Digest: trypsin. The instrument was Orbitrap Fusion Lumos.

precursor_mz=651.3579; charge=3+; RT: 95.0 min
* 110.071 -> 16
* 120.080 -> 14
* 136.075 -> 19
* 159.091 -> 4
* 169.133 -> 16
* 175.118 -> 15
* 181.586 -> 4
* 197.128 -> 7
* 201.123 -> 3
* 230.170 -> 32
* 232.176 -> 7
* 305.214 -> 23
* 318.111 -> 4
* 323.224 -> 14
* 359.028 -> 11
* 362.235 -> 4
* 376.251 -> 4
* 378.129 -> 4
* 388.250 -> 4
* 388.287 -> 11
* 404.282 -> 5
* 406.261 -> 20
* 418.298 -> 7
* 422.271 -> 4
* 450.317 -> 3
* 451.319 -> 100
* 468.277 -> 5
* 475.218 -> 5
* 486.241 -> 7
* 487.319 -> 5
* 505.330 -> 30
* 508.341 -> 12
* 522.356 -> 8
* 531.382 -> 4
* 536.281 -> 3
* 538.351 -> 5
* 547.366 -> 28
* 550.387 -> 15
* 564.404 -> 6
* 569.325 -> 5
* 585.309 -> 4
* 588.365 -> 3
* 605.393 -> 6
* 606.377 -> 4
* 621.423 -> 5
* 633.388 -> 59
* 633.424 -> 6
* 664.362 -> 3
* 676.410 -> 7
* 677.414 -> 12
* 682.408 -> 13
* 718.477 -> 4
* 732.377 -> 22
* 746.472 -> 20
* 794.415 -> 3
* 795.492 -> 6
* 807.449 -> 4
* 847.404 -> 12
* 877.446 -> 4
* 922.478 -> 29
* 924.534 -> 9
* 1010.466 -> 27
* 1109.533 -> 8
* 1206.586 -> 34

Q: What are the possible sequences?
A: [+304.2071]-TVQIPVYDFVSHSR - 99%

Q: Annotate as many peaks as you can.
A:
H immonium: 110.07
F immonium: 120.08
Y immonium: 136.08
y1+: 175.12
whole tag: 305.21
b1+: 406.26
int(PVYD): 475.22
y4+: 486.24
b2-H2O+: 487.32
b2+: 505.33
y5+: 585.31
a3+: 605.39
b3+: 633.39
a4+: 718.48
y6+: 732.38
b4+: 746.47
y7+: 847.40
y8+: 1010.47
y9+: 1109.53
y10+: 1206.59

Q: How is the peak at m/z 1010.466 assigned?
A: At m/z 1010.466 the ion is y8+, which denotes the last 8 residues (YDFVSHSR), charge 1+.

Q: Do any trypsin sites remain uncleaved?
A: Zero.